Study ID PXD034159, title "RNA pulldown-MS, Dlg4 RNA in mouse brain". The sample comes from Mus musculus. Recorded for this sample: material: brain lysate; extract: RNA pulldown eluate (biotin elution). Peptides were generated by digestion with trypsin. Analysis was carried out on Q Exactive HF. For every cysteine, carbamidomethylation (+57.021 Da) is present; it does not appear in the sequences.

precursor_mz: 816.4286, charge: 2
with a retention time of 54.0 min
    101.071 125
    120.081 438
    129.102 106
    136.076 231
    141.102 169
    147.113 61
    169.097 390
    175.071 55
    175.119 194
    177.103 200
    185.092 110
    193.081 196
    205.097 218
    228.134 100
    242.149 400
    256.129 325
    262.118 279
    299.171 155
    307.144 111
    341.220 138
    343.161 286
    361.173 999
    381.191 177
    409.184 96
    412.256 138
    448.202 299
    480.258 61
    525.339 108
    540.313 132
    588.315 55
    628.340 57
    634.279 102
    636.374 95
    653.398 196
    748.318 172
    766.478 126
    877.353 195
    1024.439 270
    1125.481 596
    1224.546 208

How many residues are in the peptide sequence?
16 residues in total.

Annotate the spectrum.
Q immonium (101.071) | y2-H2O+ (175.071) | y2+ (193.081) | b2+ (242.149) | int(SPA) (256.129) | int(QVA) (299.171) | b3+ (341.220) | y4-H2O+ (343.161) | y4+ (361.173) | b4+ (412.256) | y5+ (448.202) | b5+ (540.313) | b6-NH3+ (636.374) | b6+ (653.398) | b7+ (766.478)

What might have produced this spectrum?
IQVAQLLSTTESPASS, probability 99%
Probably mixed in: GFGFVTFENSADADR (2+), giving y1+ (175.119) | b2+ (205.097) | b3+ (262.118) | b4+ (409.184) | y6+ (634.279) | y7+ (748.318) | y10+ (1125.481) | y11+ (1224.546)